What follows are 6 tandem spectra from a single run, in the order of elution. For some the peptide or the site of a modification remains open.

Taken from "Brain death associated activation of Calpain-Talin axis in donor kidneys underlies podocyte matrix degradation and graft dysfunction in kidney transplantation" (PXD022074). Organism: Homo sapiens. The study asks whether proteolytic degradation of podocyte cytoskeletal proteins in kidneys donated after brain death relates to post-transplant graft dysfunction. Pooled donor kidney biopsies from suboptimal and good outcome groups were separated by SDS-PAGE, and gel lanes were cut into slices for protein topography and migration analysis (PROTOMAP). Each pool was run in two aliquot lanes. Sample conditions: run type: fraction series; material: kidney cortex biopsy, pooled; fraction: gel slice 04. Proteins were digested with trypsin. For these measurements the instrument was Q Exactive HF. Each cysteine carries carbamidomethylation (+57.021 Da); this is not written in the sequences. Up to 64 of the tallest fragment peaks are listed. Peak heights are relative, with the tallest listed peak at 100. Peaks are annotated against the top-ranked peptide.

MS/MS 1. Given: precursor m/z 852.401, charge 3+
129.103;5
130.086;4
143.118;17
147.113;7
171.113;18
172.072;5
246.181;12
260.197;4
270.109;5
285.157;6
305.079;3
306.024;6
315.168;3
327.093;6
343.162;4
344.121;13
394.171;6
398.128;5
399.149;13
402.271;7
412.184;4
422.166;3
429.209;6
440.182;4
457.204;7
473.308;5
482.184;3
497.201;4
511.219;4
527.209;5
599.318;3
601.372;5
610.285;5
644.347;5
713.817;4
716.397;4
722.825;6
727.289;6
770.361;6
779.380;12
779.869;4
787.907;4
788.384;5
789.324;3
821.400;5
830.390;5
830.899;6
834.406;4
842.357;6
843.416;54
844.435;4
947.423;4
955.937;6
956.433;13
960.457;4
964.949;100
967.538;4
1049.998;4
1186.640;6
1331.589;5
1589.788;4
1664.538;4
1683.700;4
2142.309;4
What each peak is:
y1-H2O 129.103
y1-NH3 130.086
a2 143.118
y1 147.113
b2 171.113
int. NG 172.072
y2 246.181
int. PGD 270.109
b3 285.157
int. GDGI 343.162
int. NGDG 344.121
int. PGDE 399.149
y4 402.271
a5 429.209
b5-NH3 440.182
b5 457.204
y5 473.308
b6-NH3 497.201
int. PGDEQ 527.209
y6 601.372
b7-NH3 610.285
y7 716.397
y15++ 830.390
y15++ M+1 830.899
y18-H2O++ 955.937
y18-NH3++ 956.433
y9 960.457
y18++ 964.949
y20++ 1049.998
Hits:
1) VANGDGIPGDEQAENKEDDQAGVVK (99%)
Protein: Solute carrier family 12 member 1 (SLC12A1, Q13621) | Organism: Homo sapiens

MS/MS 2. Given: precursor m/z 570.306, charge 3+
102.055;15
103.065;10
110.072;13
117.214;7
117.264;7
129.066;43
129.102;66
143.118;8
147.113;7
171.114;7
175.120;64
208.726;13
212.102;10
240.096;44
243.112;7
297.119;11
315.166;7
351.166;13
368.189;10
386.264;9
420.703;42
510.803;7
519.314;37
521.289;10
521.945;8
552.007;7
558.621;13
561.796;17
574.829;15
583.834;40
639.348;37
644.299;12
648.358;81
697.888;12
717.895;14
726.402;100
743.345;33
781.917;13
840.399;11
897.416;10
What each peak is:
a1 102.055
imm(H) 110.072
y1 175.120
b2-H2O 240.096
b3-H2O 297.119
y6++ 386.264
y8-NH3++ 510.803
y8++ 519.314
y9-H2O++ 574.829
y9++ 583.834
y10-H2O++ 639.348
y10++ 648.358
y11++ 697.888
y12-NH3++ 717.895
y12++ 726.402
y13-NH3++ 781.917
Hits:
1) EQGVEEHETLLLRR (98%)
Protein: Talin-1 (TLN1, Q9Y490) | Organism: Homo sapiens

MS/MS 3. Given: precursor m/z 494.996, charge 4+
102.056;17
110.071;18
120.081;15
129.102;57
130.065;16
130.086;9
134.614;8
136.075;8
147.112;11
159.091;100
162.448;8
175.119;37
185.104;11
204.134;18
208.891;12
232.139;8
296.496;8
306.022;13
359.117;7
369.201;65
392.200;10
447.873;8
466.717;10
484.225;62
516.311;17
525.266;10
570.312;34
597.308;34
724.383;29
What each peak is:
imm(E) 102.056
imm(H) 110.071
b2-H2O++ 120.081
imm(W) 159.091
y1 175.119
y3++ 185.104
y2 232.139
y3 369.201
y6++ 392.200
y4 484.225
y5 597.308
Hits:
1) QKLHTDDELNWLDHGR (90%)
Protein: Talin-1 (TLN1, Q9Y490) | Organism: Homo sapiens

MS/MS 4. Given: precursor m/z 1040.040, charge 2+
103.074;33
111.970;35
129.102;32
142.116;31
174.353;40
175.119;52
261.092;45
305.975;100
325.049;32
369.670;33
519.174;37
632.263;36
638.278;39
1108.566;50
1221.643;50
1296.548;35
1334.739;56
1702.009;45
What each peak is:
y1-H2O 129.102
b2 261.092
b4 519.174
b5 632.263
y9 1108.566
y10 1221.643
y11 1334.739
Hits:
1) MEEEILLLEDQNSKFIK (90%)
Protein: Myosin-10 (MYH10, P35580) | Organism: Homo sapiens

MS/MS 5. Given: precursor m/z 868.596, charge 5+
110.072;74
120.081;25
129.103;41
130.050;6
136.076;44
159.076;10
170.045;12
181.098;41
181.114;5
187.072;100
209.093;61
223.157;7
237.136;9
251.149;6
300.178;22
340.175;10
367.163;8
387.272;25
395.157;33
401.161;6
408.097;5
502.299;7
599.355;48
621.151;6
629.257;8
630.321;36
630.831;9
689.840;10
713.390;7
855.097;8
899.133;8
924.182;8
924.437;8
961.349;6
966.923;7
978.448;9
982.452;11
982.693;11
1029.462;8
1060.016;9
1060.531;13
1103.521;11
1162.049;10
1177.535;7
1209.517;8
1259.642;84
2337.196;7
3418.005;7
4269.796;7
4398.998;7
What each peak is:
imm(H) 110.072
imm(F) 120.081
imm(Y) 136.076
int. TG 159.076
int. GE 187.072
b2-H2O 209.093
int. HI-CO 223.157
int. VH 237.136
int. HI 251.149
y5++ 300.178
y3 387.272
b4-H2O 395.157
y4 502.299
y5 599.355
b6-H2O 629.257
y12++ 630.321
y13-H2O++ 689.840
y6 713.390
b9-H2O 978.448
y19++ 1060.016
y20++ 1103.521
b32+++ 1209.517
y12 1259.642
Hits:
1) EPGEYAVHIM[Oxidation]CDDEDIKDSPYMAFIHPATGGYNPDLVR (50%)
2) EPGEYAVHIMCDDEDIKDSPYM[Oxidation]AFIHPATGGYNPDLVR (10%)
The peaks do not settle the modification site.

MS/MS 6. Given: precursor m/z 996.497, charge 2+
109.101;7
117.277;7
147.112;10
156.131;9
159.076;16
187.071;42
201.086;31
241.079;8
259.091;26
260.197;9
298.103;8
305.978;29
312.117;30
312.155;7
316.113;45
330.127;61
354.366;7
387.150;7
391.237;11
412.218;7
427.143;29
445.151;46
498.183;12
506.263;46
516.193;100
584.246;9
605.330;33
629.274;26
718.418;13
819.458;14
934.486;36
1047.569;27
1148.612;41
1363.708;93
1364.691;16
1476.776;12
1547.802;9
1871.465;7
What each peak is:
y1 147.112
a2 159.076
b2 187.071
int. AE 201.086
int. EE-H2O 241.079
int. EE 259.091
y2 260.197
b3-H2O 298.103
int. AEE-H2O 312.117
b3 316.113
int. AEE 330.127
y3 391.237
b4-H2O 427.143
b4 445.151
b5-H2O 498.183
y4 506.263
b5 516.193
y5 605.330
b6 629.274
y6 718.418
y7 819.458
y8 934.486
y9 1047.569
y10 1148.612
y12 1363.708
y13 1476.776
Hits:
1) DAEEAISQTIDTIVDMIK (99%)
Protein: Collagen alpha-1(VI) chain (COL6A1, P12109) | Organism: Homo sapiens